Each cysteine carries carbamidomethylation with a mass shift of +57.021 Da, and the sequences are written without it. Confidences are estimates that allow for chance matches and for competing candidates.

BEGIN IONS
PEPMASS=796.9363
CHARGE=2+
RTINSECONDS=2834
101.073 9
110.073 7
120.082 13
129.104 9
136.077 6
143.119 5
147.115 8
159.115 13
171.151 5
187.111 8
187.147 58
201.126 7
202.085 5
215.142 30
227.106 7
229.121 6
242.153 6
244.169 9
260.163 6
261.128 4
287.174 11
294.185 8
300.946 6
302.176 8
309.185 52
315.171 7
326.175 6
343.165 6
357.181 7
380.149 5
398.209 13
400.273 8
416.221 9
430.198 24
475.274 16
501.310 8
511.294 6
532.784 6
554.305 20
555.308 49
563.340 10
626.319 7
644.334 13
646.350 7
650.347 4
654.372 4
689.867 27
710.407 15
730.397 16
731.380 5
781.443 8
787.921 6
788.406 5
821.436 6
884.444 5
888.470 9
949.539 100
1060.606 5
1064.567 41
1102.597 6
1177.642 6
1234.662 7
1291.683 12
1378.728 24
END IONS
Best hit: TLSGGIDPAAFYRPK, 99%
Modifications: none
Formula: C73H113N19O21
Calculated monoisotopic mass: 1591.8358 Da
Intensity explained: 61%
Backbone bonds with an ion: 12 of 14
Neutral mass: 1591.858 Da
Assigned peaks:
120.082: immonium F
129.104: y1-H2O
136.077: immonium Y
147.115: y1
187.147: a2
201.126: int LS
202.085: int SGG
215.142: b2
229.121: int ID
244.169: y2
302.176: b3
315.171: int LSGG
326.175: int IDP
343.165: int GGID
398.209: b5-H2O
400.273: y3
416.221: b5
475.274: y8²⁺
511.294: b6-H2O
532.784: y9²⁺
563.340: y4
626.319: b7-H2O
644.334: b7
646.350: y12²⁺
689.867: y13²⁺
710.407: y5
781.443: y6
787.921: p-H2O²⁺
949.539: y8
1064.567: y9
1177.642: y10
1234.662: y11
1291.683: y12
1378.728: y13

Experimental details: Sample details: material: bacterial cells; medium: meat simulation medium; time: exponential growth phase. Peptides were produced with trypsin as the protease. Fragmentation was carried out by HCD, with Q Exactive HF-X as the instrument.